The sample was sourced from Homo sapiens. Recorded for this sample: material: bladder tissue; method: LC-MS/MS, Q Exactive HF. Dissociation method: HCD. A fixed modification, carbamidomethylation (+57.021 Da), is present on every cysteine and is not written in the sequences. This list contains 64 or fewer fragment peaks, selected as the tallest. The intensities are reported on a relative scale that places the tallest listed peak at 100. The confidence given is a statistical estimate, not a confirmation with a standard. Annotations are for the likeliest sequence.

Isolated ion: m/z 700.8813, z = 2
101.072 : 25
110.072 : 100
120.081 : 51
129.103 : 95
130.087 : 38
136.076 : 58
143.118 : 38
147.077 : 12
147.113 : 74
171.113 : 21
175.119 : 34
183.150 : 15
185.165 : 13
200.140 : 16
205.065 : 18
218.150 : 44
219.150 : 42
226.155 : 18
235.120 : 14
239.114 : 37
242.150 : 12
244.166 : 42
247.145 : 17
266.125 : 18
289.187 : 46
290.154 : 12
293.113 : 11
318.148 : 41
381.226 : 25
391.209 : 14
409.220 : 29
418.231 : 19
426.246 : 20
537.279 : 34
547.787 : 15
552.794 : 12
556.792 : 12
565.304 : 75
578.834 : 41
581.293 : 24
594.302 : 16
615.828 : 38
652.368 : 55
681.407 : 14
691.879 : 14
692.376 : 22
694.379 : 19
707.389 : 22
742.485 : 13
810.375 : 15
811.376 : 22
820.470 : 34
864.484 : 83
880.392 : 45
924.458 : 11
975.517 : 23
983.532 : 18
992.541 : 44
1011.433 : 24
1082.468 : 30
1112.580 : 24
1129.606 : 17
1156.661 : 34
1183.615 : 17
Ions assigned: 147.113 y1 +K | 218.150 y2 +A | 289.187 y3 +A | 418.231 y4 +E | 581.293 y5 +Y | 694.379 y6 +L | 864.484 y8 +GL | 992.541 y9 +Q | 1129.606 y10 +H | 565.304 y10(2+) | 615.828 y11(2+) +T | 171.113 b2 +GL | 409.220 b4 +TH | 537.279 b5 +Q | 594.302 b6 +G | 707.389 b7 +L | 820.470 b8 +L | 983.532 b9 +Y | 1112.580 b10 +E | 556.792 b10(2+) | 1183.615 b11 +A | 129.103 y1-H2O | 130.087 y1-NH3 | 200.140 y2-H2O | 975.517 y9-NH3 | 391.209 b4-H2O | 547.787 b10-H2O(2+) | 143.118 a2 | 244.166 a3 | 381.226 a4 | 691.879 precursor-H2O(2+) | 239.114 int(TH) | 266.125 int(HQ) | 293.113 int(YE) | 101.072 imm Q | 110.072 imm H | 136.076 imm Y | 692.376 precursor-H2O(2+) 13C
Putative IDs:
- GLTHQGLLYEAAK [99%]
PTMs: none
Calculated mass: 1399.7460 Da
Precursor error: +1.5 ppm
Explained intensity: 67%
Backbone bonds with an ion: 11 of 12
Protein: Isoleucine--tRNA ligase, cytoplasmic (IARS1, P41252)
Protein's organism: Homo sapiens
Residues the ladder does not order: G1-L2